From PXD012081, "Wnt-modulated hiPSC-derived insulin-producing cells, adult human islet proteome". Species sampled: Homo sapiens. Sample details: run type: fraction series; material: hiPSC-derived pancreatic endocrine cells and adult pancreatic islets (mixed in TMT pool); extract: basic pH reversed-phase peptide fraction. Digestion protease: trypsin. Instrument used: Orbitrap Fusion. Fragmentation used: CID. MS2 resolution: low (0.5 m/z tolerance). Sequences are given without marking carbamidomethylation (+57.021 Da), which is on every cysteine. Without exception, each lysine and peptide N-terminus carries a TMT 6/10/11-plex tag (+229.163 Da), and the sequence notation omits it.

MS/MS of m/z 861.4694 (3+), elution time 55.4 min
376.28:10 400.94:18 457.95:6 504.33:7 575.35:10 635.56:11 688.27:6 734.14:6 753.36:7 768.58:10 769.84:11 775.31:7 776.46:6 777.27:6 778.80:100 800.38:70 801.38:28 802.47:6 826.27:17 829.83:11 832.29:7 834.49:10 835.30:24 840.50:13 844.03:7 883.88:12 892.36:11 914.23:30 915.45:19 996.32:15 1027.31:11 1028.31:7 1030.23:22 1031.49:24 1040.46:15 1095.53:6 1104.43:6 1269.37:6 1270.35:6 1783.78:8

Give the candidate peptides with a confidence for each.
QAASTSGPTPAASQALNPQAQK
ID confidence: 99%

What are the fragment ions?
778.80,b15^2+
800.38,y5
914.23,y6
801.38,y5 M+1
835.30,b16^2+
1031.49,b20-18^2+ or b20-17^2+
1030.23,b9
400.94,y5^2+ or a2
826.27,b16-18^2+ or b16-17^2+
1040.46,b20^2+
1027.31,y7
769.84,b15-18^2+ or b15-17^2+
635.56,b12^2+
892.36,b17^2+
575.35,y3
376.28,y1
832.29,b7
504.33,y2
775.31,b6
1028.31,y7 M+1
777.27,y13^2+
688.27,b5
1269.37,b12
457.95,y6^2+

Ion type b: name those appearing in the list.
b5, b6, b7, b9, b12, b15, b16, b17 and b20.

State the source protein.
CREB-binding protein (CREBBP, Q92793), residues 136 to 157.

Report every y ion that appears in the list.
y1, y2, y3, y5, y6, y7 and y13.

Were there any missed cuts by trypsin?
No missed cleavages.